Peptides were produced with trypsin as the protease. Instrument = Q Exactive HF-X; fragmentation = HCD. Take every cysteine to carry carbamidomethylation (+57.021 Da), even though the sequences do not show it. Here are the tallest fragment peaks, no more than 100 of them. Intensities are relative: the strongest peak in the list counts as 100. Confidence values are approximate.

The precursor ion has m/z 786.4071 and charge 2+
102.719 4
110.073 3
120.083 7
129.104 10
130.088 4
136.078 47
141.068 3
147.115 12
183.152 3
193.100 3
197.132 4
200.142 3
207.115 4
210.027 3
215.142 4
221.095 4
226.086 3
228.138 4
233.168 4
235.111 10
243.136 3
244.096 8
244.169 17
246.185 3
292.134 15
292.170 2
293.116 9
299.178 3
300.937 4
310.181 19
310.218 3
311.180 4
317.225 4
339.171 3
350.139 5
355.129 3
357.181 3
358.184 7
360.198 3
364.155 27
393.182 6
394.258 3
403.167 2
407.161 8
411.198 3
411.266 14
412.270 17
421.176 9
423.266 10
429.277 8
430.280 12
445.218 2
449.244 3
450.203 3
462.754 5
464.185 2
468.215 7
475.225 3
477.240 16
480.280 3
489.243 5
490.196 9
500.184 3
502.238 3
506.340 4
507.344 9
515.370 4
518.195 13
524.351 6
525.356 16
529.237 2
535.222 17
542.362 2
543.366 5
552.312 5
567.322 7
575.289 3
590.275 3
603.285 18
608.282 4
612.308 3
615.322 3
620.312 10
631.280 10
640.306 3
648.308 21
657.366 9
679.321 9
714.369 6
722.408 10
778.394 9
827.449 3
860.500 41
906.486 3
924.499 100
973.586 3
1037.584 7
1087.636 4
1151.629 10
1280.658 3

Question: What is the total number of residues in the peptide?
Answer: It has 14 residues.

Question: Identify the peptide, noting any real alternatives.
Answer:
#1 AGYENIPIM[Oxidation]SYAVK (99%)

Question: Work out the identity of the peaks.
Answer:
- y8, 924.499
- imm. Y, 136.078
- y8-CH4SO, 860.500
- b6, 648.308
- b5, 535.222
- b3, 292.134
- b5-NH3, 518.195
- y1, 147.115
- b6-NH3, 631.280
- y1-H2O, 129.104
- a6, 620.312
- y10, 1151.629
- int(PIM[Oxidation]SYA), 679.321
- b4, 421.176
- int(YEN), 407.161
- y9, 1037.584
- y5, 567.322
- int(PIM[Oxidation]), 358.184
- a4, 393.182
- int(GYE), 350.139
- y8++, 462.754
- int(PIM[Oxidation]SY), 608.282
- y10-CH4SO, 1087.636
- y3, 317.225
- y1-NH3, 130.088
- y2, 246.185
- y9-CH4SO, 973.586
- int(ENI), 357.181
- int(ENI-H2O), 339.171
- y8-H2O, 906.486
- y7, 827.449
- b4-H2O, 403.167
- int(PIM[Oxidation]S), 445.218
- int(GYEN), 464.185

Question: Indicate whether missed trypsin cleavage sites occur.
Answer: No missed cleavages.

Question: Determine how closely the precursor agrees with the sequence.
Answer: +18.8 ppm, based on a calculated m/z of 786.3923.